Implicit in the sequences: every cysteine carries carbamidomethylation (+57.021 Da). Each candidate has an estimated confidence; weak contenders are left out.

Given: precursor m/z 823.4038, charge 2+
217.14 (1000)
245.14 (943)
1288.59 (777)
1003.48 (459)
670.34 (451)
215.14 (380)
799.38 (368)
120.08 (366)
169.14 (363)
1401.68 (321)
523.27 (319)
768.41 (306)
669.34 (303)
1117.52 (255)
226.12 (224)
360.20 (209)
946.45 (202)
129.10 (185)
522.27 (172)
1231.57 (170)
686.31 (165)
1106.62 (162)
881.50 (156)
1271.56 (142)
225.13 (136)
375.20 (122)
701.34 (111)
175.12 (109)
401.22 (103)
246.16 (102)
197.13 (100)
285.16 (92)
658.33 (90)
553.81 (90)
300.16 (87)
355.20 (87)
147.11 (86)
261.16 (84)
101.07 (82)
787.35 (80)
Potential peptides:
- IMIGNNGFEFYNAR: 0.99
PTMs: none; Error: +12.9 ppm; Intensity explained: 64%; Neutral mass: 1644.793 Da
Ions assigned:
m/z 175.12: y1
m/z 246.16: y2
m/z 360.20: y3
m/z 523.27: y4
m/z 670.34: y5
m/z 799.38: y6
m/z 946.45: y7
m/z 1003.48: y8
m/z 1117.52: y9
m/z 1231.57: y10
m/z 1288.59: y11
m/z 1401.68: y12
m/z 701.34: y12(2+)
m/z 245.14: b2
m/z 1271.56: y11-NH3
m/z 217.14: a2
m/z 285.16: internal-IGN
m/z 120.08: imm(F)

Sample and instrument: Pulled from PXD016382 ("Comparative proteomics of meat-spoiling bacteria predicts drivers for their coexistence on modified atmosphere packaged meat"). enzyme=trypsin. Instrument = Q Exactive HF-X; fragmentation = HCD.